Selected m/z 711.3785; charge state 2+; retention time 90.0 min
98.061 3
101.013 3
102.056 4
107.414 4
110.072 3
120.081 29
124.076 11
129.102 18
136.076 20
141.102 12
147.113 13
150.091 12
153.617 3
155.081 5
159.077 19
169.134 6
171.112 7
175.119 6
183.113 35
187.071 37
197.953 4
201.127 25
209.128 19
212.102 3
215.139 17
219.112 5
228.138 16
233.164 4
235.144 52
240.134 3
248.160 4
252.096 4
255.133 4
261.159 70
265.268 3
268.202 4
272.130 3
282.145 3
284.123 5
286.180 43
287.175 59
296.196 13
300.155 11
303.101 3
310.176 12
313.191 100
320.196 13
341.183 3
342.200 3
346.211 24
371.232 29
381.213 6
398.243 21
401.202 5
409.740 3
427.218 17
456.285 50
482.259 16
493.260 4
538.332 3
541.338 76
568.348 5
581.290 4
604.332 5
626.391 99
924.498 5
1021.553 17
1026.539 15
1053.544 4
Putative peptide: DALTPTDLLTAYK (0.95)
Error: -1.8 ppm
Backbone bonds with an ion: 8 of 12
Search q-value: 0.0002
From protein: Protein APA1 (APA1, P16550)
Location: 114-126
Species: Saccharomyces cerevisiae
Precursor neutral mass: 1420.742 Da
Specificity: one end was not made by the enzyme
Order taken from the database: D1-A2, T6-L9
Annotated peaks: 147.113 [y1]; 310.176 [y2]; 381.213 [y3]; 482.259 [y4]; 924.498 [y8]; 1021.553 [y9]; 187.071 [b2]; 300.155 [b3]; 401.202 [b4]; 129.102 [y1-H2O]; 282.145 [b3-H2O]; 581.290 [b6-H2O]; 159.077 [a2]; 136.076 [imm(Y)]

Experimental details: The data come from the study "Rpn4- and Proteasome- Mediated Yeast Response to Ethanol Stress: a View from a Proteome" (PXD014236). Sample organism: Saccharomyces cerevisiae. The sample: medium: YPD. enzyme=trypsin. Spectrometer: Q Exactive HF.